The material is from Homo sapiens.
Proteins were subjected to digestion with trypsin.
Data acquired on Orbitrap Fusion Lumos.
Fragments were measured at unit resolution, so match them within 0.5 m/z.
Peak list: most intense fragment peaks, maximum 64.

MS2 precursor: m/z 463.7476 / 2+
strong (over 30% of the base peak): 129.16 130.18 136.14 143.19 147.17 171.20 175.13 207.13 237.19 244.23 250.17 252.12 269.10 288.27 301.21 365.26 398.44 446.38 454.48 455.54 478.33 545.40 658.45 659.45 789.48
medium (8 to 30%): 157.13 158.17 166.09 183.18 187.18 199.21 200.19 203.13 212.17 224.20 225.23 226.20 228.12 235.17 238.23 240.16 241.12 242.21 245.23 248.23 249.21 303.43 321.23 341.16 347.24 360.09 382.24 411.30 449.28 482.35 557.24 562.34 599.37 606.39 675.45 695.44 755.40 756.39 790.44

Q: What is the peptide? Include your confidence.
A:
  HNLLQACK | near certain

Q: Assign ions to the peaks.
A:
ion	m/z
y1-H2O	129.16
y1	147.17
b2	252.12
y7	789.48
y2	250.17
b3	365.26
b4	478.33
b5	606.39
y5	562.34
y3	321.23
b3-H2O	347.24
y4	449.28
y4²⁺	225.23
y6	675.45
b2-NH3	235.17
y7 isotope	790.44
a2	224.20

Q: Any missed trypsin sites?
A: Missed cleavages: none.

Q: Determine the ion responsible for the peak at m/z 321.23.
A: The peak at m/z 321.23 belongs to y3, i.e. the last 3 residues (ACK), charge 1+.

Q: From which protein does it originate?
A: Structural maintenance of chromosomes protein 1A (SMC1A, Q14683), residues 927 to 934.